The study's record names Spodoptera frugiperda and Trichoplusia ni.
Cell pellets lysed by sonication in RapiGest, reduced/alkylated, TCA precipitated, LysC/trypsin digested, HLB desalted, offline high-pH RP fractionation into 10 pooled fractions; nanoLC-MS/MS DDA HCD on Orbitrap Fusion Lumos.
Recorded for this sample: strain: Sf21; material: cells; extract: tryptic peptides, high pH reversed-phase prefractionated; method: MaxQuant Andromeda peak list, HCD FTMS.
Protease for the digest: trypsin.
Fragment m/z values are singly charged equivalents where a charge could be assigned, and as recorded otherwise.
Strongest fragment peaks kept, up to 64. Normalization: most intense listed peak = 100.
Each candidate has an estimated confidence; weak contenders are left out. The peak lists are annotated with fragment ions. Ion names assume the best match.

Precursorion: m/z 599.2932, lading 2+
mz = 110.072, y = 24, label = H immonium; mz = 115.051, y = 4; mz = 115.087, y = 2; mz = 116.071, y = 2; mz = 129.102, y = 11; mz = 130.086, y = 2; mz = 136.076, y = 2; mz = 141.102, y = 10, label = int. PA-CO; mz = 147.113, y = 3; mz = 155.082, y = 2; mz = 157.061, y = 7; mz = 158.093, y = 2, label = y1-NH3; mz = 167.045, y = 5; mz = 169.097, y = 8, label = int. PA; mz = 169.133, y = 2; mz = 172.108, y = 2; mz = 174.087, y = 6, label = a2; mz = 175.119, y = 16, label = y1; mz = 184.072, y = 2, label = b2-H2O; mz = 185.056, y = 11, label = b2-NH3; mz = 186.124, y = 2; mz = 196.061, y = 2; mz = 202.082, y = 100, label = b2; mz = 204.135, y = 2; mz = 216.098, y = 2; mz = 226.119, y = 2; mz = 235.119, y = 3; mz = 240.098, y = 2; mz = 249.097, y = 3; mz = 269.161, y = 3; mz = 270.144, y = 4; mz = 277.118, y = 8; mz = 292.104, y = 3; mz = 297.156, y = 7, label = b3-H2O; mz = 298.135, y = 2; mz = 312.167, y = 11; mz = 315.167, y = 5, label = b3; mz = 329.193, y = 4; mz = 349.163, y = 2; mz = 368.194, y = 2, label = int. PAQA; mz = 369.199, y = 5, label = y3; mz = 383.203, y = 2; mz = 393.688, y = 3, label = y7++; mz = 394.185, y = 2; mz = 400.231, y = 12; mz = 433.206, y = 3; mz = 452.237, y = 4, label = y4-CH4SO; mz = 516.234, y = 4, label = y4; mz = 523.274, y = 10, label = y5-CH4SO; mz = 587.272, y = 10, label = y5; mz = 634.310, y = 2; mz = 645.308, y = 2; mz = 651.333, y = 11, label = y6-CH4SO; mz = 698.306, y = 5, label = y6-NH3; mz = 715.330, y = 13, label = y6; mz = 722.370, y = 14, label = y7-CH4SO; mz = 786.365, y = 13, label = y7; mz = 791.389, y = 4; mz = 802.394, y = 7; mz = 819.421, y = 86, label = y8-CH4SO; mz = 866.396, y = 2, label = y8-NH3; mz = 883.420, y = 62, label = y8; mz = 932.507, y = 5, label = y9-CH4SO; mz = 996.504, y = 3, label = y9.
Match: SNLPAQAM[Oxidation]GHR (prob. 99%)
Monoisotopic mass: 1196.5720 Da | Precursor mass error: -0.2 ppm | Share of listed intensity explained: 77% | Backbone bonds with an ion: 8 of 10 | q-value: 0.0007 | Source protein: Large ribosomal subunit protein eL33 (LOC118262915, Q962S9) | Taxon: Spodoptera frugiperda | Order not fixed by the main ion series: S1-N2, G9-H10